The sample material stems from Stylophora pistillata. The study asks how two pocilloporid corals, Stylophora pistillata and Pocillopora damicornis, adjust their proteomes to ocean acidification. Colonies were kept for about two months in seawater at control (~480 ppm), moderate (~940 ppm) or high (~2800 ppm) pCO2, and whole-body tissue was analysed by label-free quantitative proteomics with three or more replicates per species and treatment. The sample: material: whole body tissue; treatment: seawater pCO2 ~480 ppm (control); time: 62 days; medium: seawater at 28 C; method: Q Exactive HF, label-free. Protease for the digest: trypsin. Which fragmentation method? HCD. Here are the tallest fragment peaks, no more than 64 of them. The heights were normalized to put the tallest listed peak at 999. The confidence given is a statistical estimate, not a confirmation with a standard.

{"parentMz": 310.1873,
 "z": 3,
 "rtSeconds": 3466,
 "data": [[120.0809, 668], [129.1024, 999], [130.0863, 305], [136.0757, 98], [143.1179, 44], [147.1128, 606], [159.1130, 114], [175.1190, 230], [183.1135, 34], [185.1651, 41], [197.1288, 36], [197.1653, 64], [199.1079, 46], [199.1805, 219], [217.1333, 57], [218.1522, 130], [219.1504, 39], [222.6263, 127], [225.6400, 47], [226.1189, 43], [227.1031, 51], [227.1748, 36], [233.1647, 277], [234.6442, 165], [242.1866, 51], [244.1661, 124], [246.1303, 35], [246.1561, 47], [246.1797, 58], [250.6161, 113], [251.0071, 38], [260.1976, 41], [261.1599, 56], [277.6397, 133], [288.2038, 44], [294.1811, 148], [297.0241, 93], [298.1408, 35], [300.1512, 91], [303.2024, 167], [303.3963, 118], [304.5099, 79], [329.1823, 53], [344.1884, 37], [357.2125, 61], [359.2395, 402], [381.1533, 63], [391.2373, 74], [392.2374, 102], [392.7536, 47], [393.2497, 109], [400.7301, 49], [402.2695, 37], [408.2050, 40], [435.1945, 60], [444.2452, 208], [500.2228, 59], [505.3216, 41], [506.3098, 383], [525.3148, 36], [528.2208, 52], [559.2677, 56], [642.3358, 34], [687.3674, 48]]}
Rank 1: KIKDPEAK (99%)
Formula: C41H73N11O13
Error: +1.2 ppm
Explained intensity: 38%
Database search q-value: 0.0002
From protein: Calreticulin (CALR, A0A2B4SGP5)
Order taken from the database: P5-E6
Peak identities: y1-H2O = 129.1024, y1-NH3 = 130.0863, y1 = 147.1128, y2 = 218.1522, y4++ = 222.6263, b4-NH3++ = 234.6442, b2 = 242.1866, int PEA = 298.1408, prec-NH3+++ = 304.5099, y3-H2O = 329.1823, y6++ = 344.1884, int IKD = 357.2125, y7++ = 400.7301, y4 = 444.2452, y5 = 559.2677, y6 = 687.3674